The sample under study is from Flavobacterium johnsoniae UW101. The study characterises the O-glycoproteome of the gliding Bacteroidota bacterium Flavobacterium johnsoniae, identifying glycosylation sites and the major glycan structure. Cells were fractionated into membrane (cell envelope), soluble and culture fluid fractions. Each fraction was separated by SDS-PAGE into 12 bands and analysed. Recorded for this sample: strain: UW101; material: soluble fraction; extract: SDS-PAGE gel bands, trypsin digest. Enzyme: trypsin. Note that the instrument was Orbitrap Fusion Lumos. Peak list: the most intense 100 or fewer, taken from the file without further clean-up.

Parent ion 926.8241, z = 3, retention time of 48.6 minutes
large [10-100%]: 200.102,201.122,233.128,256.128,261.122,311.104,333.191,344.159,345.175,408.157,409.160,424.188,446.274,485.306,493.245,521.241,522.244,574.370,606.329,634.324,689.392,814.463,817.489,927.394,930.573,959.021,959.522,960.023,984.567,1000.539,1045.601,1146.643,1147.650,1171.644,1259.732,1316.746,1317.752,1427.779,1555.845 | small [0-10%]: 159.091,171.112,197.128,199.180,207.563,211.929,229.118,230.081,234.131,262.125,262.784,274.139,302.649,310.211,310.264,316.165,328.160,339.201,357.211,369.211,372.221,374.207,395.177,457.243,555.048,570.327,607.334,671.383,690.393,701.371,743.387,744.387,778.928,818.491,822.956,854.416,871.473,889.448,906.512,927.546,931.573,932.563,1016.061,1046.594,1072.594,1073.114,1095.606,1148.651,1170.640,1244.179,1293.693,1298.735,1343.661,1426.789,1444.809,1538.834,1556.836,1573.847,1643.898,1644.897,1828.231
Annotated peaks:
mz,ion
333.19,y2 +WK
446.27,y3 +L
574.37,y4 +K
689.39,y5 +D
817.49,y6 +K
930.57,y7 +L
1045.60,y8 +D
1146.64,y9 +T
1259.73,y10 +L
1316.75,y11 +G
1444.81,y12 +Q
1643.90,y14 +AQ
959.02,y17^2 +SSV
229.12,b2 +DI
316.17,y2-NH3
671.38,y5-H2O
1298.74,y11-H2O
1426.79,y12-H2O
1427.78,y12-NH3
1555.85,y13-NH3
201.12,a2
256.13,internal SSV-H2O
274.14,internal SSV
328.16,internal AQQ
345.18,internal SSVA
357.21,internal DLK
372.22,internal KDK
374.21,internal IPY
408.16,internal PYM[Oxidation]
424.19,internal YM[Oxidation]L
485.31,internal LKDK
521.24,internal IPYM[Oxidation]
634.32,internal PYM[Oxidation]LI
159.09,immonium W
409.16,internal PYM[Oxidation] iso1
522.24,internal IPYM[Oxidation] iso1
690.39,y5 iso1
818.49,y6 iso1
931.57,y7 iso1
959.52,y17^2 iso1
960.02,y17^2 iso2
1147.65,y9 iso1
1148.65,y9 iso2
1317.75,y11 iso1
1556.84,y13-NH3 iso1
1644.90,y14 iso1
Candidate sequences: {"DIPYM[Oxidation]LISSVAQQGLTDLKDKLWK": "99%"}
Monoisotopic mass: 2777.4674 Da | Matched intensity: 59% | Cleavages seen: 14 of 23 | Protein: GTPase Obg (obg, A5FMX0) | Residues: 306-329 | Taxon: Flavobacterium johnsoniae | Observed mass: 2777.450 Da | Order taken from the database: D1-I2, P3-I7, S8-V10, A11-Q12, W23-K24